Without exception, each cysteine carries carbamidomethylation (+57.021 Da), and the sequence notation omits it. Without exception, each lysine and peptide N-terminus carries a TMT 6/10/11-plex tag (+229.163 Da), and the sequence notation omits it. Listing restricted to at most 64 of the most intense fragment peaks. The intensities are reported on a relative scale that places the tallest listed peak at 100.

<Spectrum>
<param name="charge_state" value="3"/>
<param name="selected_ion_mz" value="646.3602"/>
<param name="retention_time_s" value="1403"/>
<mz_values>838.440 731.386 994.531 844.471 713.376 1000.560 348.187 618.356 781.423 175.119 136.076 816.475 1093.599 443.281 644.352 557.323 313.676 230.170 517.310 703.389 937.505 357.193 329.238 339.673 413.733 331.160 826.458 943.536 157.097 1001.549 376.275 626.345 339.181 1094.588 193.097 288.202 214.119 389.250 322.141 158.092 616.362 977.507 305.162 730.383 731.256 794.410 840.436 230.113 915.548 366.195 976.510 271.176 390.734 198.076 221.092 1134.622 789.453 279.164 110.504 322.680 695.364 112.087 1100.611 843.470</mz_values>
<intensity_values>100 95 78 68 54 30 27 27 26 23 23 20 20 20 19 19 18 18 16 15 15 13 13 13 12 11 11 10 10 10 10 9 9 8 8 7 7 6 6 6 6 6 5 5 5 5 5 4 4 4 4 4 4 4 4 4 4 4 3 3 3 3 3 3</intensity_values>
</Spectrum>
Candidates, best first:
- VNNSSLVGVGYTQTLR, confident, 99%
PTMs: only the fixed ones; Elemental formula: C81[13C]4H142N23[15N]O27; Error: +0.4 ppm; Intensity explained: 81%; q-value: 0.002; Protein match: Non-selective voltage-gated ion channel VDAC2 (VDAC2, A0A8V0ZPZ5); Species: Gallus gallus; Order not shown by the fragments: none
Assignments:
112.087  immonium R-NH3
136.076  immonium Y
157.097  int VG
158.092  y1-NH3
175.119  y1
193.097  int GY-CO
214.119  int GVG
221.092  int GY
230.113  int TQ
230.170  tag ion
271.176  y2-NH3
288.202  y2
322.141  int GYT
329.238  b1
331.160  int TQT
389.250  y3
443.281  b2
517.310  y4
557.323  b3
616.362  a4
618.356  y5
626.345  b4-H2O
644.352  b4
703.389  a5
713.376  b5-H2O
731.386  b5
781.423  y6
816.475  a6
826.458  b6-H2O
838.440  y7
844.471  b6
915.548  a7
937.505  y8
943.536  b7
977.507  y9-NH3
994.531  y9
1000.560  b8
1093.599  y10

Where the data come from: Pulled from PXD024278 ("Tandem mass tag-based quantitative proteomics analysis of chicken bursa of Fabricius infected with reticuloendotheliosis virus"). In terms of species, the sample is from Gallus gallus. Sample details: strain: specific-pathogen-free chicken; material: bursa of Fabricius; fraction: 5. Proteins were cut into peptides with trypsin. Mass spectrometer: Q Exactive Plus. Fragmentation method: HCD.